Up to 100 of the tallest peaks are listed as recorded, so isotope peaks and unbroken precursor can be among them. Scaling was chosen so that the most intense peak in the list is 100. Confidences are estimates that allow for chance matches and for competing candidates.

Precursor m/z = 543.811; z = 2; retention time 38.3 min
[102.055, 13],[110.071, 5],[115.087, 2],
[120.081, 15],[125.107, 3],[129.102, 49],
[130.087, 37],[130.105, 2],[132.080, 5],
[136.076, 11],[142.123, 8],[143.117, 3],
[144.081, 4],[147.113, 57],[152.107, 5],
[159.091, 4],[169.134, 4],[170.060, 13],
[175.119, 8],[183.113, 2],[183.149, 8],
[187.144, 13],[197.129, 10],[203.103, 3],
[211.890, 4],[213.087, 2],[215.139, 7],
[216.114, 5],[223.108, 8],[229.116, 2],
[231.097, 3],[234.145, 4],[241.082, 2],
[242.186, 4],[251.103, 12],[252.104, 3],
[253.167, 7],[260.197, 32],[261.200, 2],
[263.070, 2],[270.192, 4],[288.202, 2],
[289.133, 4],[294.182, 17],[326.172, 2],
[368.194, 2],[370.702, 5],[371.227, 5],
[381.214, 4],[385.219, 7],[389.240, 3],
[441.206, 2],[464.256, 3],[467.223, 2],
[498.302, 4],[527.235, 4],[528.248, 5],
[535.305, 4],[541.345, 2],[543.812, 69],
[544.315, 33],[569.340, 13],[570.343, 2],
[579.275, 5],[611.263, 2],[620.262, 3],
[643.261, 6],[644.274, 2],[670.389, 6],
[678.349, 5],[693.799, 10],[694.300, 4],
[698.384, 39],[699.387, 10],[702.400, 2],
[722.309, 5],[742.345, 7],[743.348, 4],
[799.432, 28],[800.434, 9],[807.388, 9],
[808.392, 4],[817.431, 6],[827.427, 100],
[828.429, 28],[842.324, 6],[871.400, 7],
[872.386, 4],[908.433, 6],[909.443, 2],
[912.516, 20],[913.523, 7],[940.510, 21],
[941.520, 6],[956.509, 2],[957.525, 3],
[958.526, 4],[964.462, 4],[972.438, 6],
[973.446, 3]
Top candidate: IRDLAEELK (99%)
Elemental formula: C47H83N13O16
Explained intensity: 65%
Bond coverage: 7 of 8
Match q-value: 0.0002
Protein: Bifunctional carbon monoxide dehydrogenase/acetyl-CoA synthase,nickel-inserting subunit (CD630_07240, Q189S2)
Precursor neutral mass: 1085.607 Da
Interpreted peaks: 147.113 is y1 +K | 260.197 is y2 +L | 389.240 is y3 +E | 702.400 is y6 +LAE | 817.431 is y7 +D | 270.192 is b2 +IR | 385.219 is b3 +D | 498.302 is b4 +L | 569.340 is b5 +A | 698.384 is b6 +E | 827.427 is b7 +E | 940.510 is b8 +L | 129.102 is y1-H2O | 130.087 is y1-NH3 | 242.186 is y2-H2O | 371.227 is y3-H2O | 956.509 is y8-NH3 | 253.167 is b2-NH3 | 368.194 is b3-NH3 | 541.345 is a5 | 670.389 is a6 | 799.432 is a7 | 912.516 is a8 | 543.812 is precursor(2+) | 229.116 is DL internal | 102.055 is immonium E | 130.105 is y1-H2O isotope | 261.200 is y2 isotope | 544.315 is precursor(2+) isotope | 570.343 is b5 isotope | 699.387 is b6 isotope | 800.434 is a7 isotope | 828.429 is b7 isotope | 913.523 is a8 isotope | 941.520 is b8 isotope

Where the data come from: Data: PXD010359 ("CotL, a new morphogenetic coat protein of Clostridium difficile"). The sample was taken from Clostridioides difficile 630. The sample: strain: 630; material: spores; extract: total spore proteins, urea 8 M. The proteins underwent trypsin digestion. Note that the data were acquired on Q Exactive HF with HCD fragmentation.